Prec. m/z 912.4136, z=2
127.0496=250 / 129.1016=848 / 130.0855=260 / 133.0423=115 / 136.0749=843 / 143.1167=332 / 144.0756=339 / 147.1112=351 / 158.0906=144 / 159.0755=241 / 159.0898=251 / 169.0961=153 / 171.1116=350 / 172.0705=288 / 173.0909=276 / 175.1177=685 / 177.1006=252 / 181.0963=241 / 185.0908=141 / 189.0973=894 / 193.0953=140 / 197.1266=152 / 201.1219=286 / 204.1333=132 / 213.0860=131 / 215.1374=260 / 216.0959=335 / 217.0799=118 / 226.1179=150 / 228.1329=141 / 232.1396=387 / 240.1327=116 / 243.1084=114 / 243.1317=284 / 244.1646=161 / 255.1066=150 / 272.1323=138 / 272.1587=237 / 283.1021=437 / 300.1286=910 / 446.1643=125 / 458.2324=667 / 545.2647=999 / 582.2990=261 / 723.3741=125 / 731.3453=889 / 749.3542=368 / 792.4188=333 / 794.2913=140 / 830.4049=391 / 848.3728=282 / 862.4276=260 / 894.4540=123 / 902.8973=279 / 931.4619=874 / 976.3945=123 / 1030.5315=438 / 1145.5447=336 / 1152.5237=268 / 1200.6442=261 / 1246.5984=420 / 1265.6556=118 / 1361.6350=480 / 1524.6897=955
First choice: (+57.02)-NQYDTDVTVWSPEGR
Confidence: fair, 80%
Observed mass: 1822.813 Da
Assigned peaks: 175.1177 -> y1 | 232.1396 -> y2 | 458.2324 -> y4 | 545.2647 -> y5 | 731.3453 -> y6 | 830.4049 -> y7 | 931.4619 -> y8 | 1030.5315 -> y9 | 1145.5447 -> y10 | 1246.5984 -> y11 | 1361.6350 -> y12 | 1524.6897 -> y13 | 172.0705 -> b1 | 300.1286 -> b2 | 794.2913 -> b6 | 158.0906 -> y1-NH3 | 283.1021 -> b2-NH3 | 446.1643 -> b3-NH3 | 976.3945 -> b8-H2O | 144.0756 -> a1 | 272.1323 -> a2 | 185.0908 -> internal SP | 201.1219 -> internal VT | 217.0799 -> internal DT | 136.0749 -> imm. Y | 159.0898 -> imm. W

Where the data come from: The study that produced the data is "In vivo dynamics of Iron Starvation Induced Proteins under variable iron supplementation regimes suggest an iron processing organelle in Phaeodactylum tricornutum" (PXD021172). The material is from Phaeodactylum tricornutum. Recorded for this sample: material: cells. Digest: trypsin. The measurements were made on Q Exactive Plus.